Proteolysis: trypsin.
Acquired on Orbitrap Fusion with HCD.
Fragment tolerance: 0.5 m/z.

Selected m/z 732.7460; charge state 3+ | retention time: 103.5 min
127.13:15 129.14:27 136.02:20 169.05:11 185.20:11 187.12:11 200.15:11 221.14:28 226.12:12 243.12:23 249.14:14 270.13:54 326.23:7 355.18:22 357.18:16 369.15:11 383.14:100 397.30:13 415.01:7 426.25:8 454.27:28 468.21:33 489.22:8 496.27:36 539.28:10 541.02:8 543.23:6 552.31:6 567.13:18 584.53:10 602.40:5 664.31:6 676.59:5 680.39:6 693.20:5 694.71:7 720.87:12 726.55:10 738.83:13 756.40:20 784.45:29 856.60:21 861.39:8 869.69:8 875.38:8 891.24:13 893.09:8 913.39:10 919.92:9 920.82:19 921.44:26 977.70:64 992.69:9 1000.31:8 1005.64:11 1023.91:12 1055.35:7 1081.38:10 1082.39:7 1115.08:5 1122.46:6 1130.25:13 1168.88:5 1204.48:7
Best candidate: AK[Carbamyl]LESLVEDLVNRSIEPLK
Confidence: long shot
Other candidates: [Carbamyl]-AKLESLVEDLVNRSIEPLK (long shot)
Peak annotations under the best match:
127.13 15 unassigned
129.14 27 y1-H2O
136.02 20 unassigned
169.05 11 unassigned
185.20 11 unassigned
187.12 11 unassigned
200.15 11 unassigned
221.14 28 unassigned
226.12 12 b2-NH3
243.12 23 b2 or b4(2+)
249.14 14 unassigned
270.13 54 unassigned
326.23 7 unassigned
355.18 22 unassigned
357.18 16 y3
369.15 11 unassigned
383.14 100 unassigned
397.30 13 unassigned
415.01 7 unassigned
426.25 8 unassigned
454.27 28 unassigned
468.21 33 b4-NH3 or y4-H2O
489.22 8 unassigned
496.27 36 unassigned
539.28 10 unassigned
541.02 8 unassigned
543.23 6 unassigned
552.31 6 unassigned
567.13 18 unassigned
584.53 10 unassigned
602.40 5 unassigned
664.31 6 unassigned
676.59 5 unassigned
680.39 6 unassigned
693.20 5 unassigned
694.71 7 unassigned
720.87 12 unassigned
726.55 10 unassigned
738.83 13 unassigned
756.40 20 unassigned
784.45 29 b7
856.60 21 unassigned
861.39 8 unassigned
869.69 8 unassigned
875.38 8 unassigned
891.24 13 unassigned
893.09 8 unassigned
913.39 10 b8
919.92 9 unassigned
920.82 19 unassigned
921.44 26 y16(2+)
977.70 64 y17(2+)
992.69 9 unassigned
1000.31 8 unassigned
1005.64 11 unassigned
1023.91 12 unassigned
1055.35 7 unassigned
1081.38 10 unassigned
1082.39 7 unassigned
1115.08 5 unassigned
1122.46 6 unassigned
1130.25 13 unassigned
1168.88 5 y10
1204.48 7 unassigned